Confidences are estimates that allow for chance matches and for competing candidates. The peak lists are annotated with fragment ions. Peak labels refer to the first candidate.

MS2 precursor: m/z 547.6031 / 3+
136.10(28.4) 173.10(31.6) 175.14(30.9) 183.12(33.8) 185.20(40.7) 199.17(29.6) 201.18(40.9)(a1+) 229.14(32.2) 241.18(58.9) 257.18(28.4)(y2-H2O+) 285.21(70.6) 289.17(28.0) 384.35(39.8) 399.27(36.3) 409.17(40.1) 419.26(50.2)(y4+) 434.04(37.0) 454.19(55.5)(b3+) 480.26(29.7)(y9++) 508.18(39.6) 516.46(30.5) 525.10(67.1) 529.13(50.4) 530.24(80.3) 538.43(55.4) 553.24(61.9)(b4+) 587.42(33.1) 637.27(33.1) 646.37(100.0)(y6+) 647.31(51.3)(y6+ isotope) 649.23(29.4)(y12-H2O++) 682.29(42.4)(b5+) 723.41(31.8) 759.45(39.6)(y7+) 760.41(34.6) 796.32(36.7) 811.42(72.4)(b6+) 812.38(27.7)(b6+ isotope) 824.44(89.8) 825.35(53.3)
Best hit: C(nem)PQVEEAIVQSGQK (confidence 0.99)
Mods: N-ethylmaleimide on C1
Chemical formula: C69H113N19O25S
Calculated monoisotopic mass: 1639.7876 Da
Error: -0.1 ppm
Bonds covered: 7 of 13
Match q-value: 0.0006
Taxon: Homo sapiens
Observed mass: 1639.787 Da

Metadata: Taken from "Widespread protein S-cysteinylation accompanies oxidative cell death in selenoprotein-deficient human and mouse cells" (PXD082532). The study covers Homo sapiens and Mus musculus. Sample details: extract: in-gel tryptic digest. The proteins had been digested by trypsin. Spectra from Orbitrap Fusion Lumos, fragmentation method HCD. MS2 resolution: low (0.5 m/z tolerance).